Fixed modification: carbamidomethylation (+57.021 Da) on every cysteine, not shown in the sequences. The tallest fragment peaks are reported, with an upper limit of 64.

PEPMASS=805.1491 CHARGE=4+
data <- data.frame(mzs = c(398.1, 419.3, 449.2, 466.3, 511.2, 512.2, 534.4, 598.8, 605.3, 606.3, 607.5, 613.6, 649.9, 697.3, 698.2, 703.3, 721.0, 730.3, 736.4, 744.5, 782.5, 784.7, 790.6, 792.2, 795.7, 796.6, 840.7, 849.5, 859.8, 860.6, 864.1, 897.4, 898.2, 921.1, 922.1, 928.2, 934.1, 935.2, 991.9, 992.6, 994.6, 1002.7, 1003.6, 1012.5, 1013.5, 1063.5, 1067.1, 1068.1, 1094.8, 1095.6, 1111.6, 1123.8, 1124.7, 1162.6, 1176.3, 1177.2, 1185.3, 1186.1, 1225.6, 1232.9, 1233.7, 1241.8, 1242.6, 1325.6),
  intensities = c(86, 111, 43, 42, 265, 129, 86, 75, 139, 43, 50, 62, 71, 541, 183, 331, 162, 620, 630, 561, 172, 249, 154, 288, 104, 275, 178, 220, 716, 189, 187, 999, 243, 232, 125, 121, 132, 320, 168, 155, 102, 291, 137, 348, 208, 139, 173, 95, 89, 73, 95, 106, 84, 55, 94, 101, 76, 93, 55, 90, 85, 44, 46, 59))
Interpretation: EDGNILGHK[Label:13C(6)15N(2)]LEYNYNSHNVYIMADK[Label:13C(6)15N(2)]QK[Label:13C(6)15N(2)]
Match confidence: 99%
Competing matches: none
Elemental formula: C122[13C]18H213N33[15N]6O45S
Monoisotopic mass: 3216.5724 Da
Error: -1.6 ppm
Cleavages seen: 19 of 26
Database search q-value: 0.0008
Protein's organism: Aequorea victoria
What each peak is: 398.1 b4-18, 419.3 y3, 511.2 b5-18, 534.4 y4, 605.3 y5, 606.3 y5+i, 703.3 b18^3, 736.4 y6, 782.5 y13^2, 790.6 b20^3, 840.7 y20^3, 849.5 y7, 859.8 y21^3, 864.1 y14^2, 897.4 y22^3, 921.1 y15^2, 934.1 b24^3, 935.2 y23^3, 991.9 y25^3, 1002.7 y16^2, 1012.5 y8, 1013.5 y8+i, 1067.1 y17^2, 1111.6 y9, 1123.8 y18^2, 1185.3 b20^2, 1225.6 y10, 1241.8 b21^2

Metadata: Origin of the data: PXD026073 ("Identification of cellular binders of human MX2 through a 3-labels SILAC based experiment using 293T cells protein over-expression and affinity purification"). Organism of origin: Homo sapiens. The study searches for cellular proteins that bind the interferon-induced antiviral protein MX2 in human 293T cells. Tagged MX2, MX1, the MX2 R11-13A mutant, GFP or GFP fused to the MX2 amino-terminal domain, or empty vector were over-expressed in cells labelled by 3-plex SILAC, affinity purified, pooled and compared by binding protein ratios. Experimental condition: strain: 293T; material: cell lysate; extract: streptavidin affinity purification. The proteins underwent trypsin digestion. Instrument for these spectra: LTQ Orbitrap Velos. Fragment m/z values are accurate only to about 0.5.